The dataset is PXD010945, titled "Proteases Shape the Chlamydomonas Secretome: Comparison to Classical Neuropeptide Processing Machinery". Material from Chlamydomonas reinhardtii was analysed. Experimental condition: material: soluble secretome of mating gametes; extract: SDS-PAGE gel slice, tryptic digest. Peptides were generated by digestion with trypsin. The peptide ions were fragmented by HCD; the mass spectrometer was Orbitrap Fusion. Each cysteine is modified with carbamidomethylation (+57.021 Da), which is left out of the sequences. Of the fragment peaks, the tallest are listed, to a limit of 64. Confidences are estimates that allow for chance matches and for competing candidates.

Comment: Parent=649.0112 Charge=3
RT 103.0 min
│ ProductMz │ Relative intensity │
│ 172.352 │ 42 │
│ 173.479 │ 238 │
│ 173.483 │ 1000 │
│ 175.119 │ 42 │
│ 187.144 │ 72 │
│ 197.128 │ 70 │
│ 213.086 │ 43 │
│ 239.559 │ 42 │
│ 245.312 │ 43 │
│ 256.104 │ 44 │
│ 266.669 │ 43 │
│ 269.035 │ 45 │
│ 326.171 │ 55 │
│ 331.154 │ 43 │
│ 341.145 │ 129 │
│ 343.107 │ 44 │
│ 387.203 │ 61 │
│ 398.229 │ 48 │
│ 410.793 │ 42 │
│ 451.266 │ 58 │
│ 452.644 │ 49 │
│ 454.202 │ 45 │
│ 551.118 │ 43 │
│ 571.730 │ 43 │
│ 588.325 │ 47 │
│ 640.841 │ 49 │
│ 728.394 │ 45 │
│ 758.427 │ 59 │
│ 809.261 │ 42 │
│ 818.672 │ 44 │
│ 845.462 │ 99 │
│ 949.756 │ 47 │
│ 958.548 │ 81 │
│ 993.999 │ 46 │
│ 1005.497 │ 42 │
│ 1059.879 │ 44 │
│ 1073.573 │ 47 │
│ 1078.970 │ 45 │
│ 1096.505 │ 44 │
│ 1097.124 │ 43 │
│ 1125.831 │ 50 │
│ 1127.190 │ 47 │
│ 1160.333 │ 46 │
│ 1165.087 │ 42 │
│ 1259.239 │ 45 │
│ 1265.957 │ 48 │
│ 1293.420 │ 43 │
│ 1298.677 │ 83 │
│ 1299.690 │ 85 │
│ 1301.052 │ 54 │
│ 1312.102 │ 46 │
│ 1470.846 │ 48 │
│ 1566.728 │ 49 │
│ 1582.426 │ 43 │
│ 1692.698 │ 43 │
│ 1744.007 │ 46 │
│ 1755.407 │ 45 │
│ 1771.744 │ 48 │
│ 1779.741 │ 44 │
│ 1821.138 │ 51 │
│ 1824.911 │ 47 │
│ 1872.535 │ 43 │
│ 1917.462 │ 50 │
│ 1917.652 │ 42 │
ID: LTEFGVPGADLSGIHYLR
Confidence: probable, 90%
Other contenders: nothing close
PTMs: none
Elemental formula: C89H137N23O26
Explained intensity: 19%
Bond coverage: 8 of 17
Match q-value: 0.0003
Protein: monodehydroascorbate reductase (NADH) (CHLRE_17g712100v5, A0A2K3CPN0)
Neutral mass: 1944.012 Da
Order not fixed by the main ion series: L1-V6, P7-A9, G13-I14, Y16-L17
Fragment ions: y1 175.12; a2 187.14; b2-H2O 197.13; b3-H2O 326.17; y3 451.27; y4 588.33; y12-H2O(2+) 640.84; y6 758.43; y7 845.46; y8 958.55; y9 1073.57; y12 1298.68; y12 isotope 1299.69